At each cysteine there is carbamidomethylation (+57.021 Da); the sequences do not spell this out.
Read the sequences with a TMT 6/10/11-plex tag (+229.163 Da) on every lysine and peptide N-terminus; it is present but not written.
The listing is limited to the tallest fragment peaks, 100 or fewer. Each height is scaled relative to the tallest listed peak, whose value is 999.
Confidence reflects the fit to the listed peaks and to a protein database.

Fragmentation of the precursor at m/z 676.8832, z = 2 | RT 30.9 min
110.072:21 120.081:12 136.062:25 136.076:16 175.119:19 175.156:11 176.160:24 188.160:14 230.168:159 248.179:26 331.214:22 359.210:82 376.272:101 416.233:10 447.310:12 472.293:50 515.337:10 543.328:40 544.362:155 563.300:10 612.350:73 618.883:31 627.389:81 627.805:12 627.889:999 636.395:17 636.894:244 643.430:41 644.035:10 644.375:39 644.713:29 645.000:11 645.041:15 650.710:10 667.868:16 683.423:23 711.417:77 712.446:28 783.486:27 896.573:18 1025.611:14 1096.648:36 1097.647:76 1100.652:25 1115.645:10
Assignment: ELAS(+79.97)VPAK (confidence 99%)
Modifications: phosphorylation on S4
Monoisotopic mass: 1351.7518 Da
From protein: Large ribosomal subunit protein uL10 (rplJ, Q97EG7)
Residues: 126-133
Measured neutral mass: 1351.752 Da
Assigned peaks:
230.168,whole tag
331.214,a1
359.210,b1
376.272,y1
447.310,y2
472.293,b2
515.337,a3
543.328,b3
544.362,y3
612.350,b4-H3PO4
627.889,precursor-H3PO4^2
643.430,y4
667.868,precursor-H2O^2
711.417,b5-H3PO4
712.446,y5-H3PO4
783.486,y6-H3PO4
896.573,y7-H3PO4

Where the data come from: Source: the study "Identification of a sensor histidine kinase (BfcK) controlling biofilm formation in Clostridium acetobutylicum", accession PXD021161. The sample comes from Clostridium acetobutylicum. Experimental condition: medium: P2 fermentation medium. The peptides result from digestion with trypsin. Acquisition: HCD on Q Exactive.